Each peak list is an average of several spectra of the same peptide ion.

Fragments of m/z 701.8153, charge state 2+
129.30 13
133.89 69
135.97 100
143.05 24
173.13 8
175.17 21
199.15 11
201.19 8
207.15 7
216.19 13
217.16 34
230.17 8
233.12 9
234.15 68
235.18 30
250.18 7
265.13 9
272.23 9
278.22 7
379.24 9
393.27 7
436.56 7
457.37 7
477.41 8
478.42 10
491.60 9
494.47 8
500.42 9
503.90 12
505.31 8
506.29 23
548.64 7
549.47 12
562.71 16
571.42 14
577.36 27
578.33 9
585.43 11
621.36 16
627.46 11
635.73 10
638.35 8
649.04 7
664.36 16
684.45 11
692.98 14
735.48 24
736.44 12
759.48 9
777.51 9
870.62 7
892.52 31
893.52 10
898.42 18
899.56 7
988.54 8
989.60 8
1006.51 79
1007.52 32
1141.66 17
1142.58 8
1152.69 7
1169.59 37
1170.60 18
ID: AAEPHASLDNYTN
Reliability: near certain
Runners-up: n/a
Formula: C59H87N17O23
Theoretical neutral mass: 1401.6161 Da
Bonds covered: 9 of 12
Peak identities: 234.15 -> y2, 143.05 -> b2, 272.23 -> b3, 506.29 -> b5, 577.36 -> b6, 664.36 -> b7, 777.51 -> b8, 892.52 -> b9, 1006.51 -> b10, 503.90 -> b10^2+, 1169.59 -> b11, 585.43 -> b11^2+, 216.19 -> y2-H2O, 217.16 -> y2-NH3, 379.24 -> y3-H2O, 759.48 -> b8-H2O, 988.54 -> b10-H2O, 1152.69 -> b11-NH3, 692.98 -> precursor-H2O^2+, 135.97 -> Y immonium, 578.33 -> b6 iso1, 893.52 -> b9 iso1, 1007.52 -> b10 iso1, 1170.60 -> b11 iso1

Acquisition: The sample was prepared from Zea mays. Fragmentation was carried out by HCD. Expect fragment mass errors of up to 0.5 m/z.